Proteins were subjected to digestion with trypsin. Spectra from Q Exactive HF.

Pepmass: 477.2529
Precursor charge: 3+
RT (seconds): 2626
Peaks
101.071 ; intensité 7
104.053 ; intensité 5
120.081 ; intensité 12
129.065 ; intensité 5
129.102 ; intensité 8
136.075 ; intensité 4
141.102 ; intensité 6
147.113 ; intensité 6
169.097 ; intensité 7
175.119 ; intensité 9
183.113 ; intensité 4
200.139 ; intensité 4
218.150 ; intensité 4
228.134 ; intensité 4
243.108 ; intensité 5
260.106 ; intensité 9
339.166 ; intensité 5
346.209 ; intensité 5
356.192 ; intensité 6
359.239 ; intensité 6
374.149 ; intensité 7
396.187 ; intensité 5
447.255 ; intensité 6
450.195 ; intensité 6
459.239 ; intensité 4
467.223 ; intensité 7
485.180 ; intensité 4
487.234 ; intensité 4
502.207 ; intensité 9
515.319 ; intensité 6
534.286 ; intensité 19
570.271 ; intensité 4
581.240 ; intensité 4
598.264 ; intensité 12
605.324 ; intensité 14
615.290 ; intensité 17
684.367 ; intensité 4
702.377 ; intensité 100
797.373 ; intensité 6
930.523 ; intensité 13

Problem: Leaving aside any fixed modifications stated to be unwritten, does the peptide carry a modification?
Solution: No, there is none to report.

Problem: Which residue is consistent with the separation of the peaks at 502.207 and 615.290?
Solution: The gap amounts to 113.083; the matching residue is leucine or isoleucine (L/I) at residue mass 113.084.

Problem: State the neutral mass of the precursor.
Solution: The value is 1428.737 Da, the product of (m/z − 1.00728) and 3.

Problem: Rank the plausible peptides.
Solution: GAMQNIIPASTGAAK 0.99

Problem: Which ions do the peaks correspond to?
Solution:
ion	m/z
a2	101.071
immonium M	104.053
b2	129.065
y1-H2O	129.102
PA-CO internal	141.102
y1	147.113
PA internal	169.097
y2-H2O	200.139
y2	218.150
NI internal	228.134
QN internal	243.108
b3	260.106
y4	346.209
QNI internal	356.192
MQN internal	374.149
y5	447.255
b5-NH3	485.180
MQNI internal	487.234
b5	502.207
y6	534.286
b6-NH3	598.264
y7	605.324
b6	615.290
y8-H2O	684.367
y8	702.377

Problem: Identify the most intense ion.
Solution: Identity of m/z 702.377: y8 - the last 8 residues (PASTGAAK), charge 1+.